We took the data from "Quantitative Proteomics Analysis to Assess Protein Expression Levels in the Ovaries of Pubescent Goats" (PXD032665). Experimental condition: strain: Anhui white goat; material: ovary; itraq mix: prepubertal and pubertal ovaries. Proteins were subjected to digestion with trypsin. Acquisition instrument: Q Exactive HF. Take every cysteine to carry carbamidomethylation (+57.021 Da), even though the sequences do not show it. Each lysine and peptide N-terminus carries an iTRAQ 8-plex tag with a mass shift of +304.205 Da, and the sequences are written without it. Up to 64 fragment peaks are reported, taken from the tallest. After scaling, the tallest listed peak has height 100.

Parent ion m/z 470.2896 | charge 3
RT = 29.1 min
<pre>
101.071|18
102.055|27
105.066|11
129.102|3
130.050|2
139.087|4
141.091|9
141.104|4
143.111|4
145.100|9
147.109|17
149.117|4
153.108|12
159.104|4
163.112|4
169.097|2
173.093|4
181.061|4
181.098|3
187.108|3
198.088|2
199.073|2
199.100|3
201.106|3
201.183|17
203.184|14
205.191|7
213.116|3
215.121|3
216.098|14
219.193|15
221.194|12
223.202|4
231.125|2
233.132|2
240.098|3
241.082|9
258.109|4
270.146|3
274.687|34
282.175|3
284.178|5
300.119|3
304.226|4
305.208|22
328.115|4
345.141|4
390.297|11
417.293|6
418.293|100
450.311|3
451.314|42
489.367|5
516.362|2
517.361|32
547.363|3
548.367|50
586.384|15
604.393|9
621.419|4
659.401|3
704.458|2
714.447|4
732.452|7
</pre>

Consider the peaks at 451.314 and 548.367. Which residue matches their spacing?
Gap: 97.053 | Match: proline (P) | Residue mass: 97.053

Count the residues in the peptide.
7 residues long.

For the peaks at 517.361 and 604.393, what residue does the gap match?
That is a gap of 87.032, so it matches serine (S) (residue mass 87.032).

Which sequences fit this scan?
1. LVSQEPK - 99%

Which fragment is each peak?
immonium Q 101.071, immonium E 102.055, int(VS-H2O) 169.097, int(VS) 187.108, int(SQ) 216.098, y2 2+ 274.687, cleaved tag 305.208, int(SQE) 345.141, a1 390.297, b1 418.293, y1 451.314, a2 489.367, b2 517.361, y2 548.367, b3-H2O 586.384, b3 604.393, y3-H2O 659.401, a4 704.458, b4-H2O 714.447, b4 732.452